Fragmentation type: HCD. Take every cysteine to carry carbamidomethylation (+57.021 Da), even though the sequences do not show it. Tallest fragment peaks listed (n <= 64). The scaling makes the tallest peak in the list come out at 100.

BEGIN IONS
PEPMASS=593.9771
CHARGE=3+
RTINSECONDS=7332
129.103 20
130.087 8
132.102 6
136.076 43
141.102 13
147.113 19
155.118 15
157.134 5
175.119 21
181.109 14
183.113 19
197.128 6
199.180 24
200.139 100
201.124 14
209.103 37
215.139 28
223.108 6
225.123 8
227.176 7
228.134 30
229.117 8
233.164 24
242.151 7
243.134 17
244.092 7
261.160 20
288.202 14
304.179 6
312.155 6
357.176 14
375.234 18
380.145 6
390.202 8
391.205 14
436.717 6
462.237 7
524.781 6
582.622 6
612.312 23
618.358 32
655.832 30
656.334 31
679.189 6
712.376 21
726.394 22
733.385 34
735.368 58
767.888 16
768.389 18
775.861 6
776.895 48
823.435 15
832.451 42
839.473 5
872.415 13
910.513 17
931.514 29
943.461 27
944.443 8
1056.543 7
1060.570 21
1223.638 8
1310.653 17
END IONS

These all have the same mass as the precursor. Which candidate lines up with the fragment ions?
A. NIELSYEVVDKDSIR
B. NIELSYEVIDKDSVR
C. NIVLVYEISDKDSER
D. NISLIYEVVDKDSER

Option A. Matched ions (b and y): 16 for A, 12 for B, 3 for C and 4 for D.

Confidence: 0.99
Fragment matches:
175.119 → y1
288.202 → y2
375.234 → y3
618.358 → y5
733.385 → y6
832.451 → y7
931.514 → y8
1060.570 → y9
1223.638 → y10
612.312 → y10++
1310.653 → y11
655.832 → y11++
712.376 → y12++
776.895 → y13++
228.134 → b2
357.176 → b3
767.888 → y13-H2O++
768.389 → y13-NH3++
200.139 → a2
183.113 → internal-LS-H2O
201.124 → internal-LS
215.139 → internal-IE-CO
225.123 → internal-IE-H2O
229.117 → internal-EV
243.134 → internal-IE
380.145 → internal-SYE
136.076 → imm(Y)
656.334 → y11++ isotope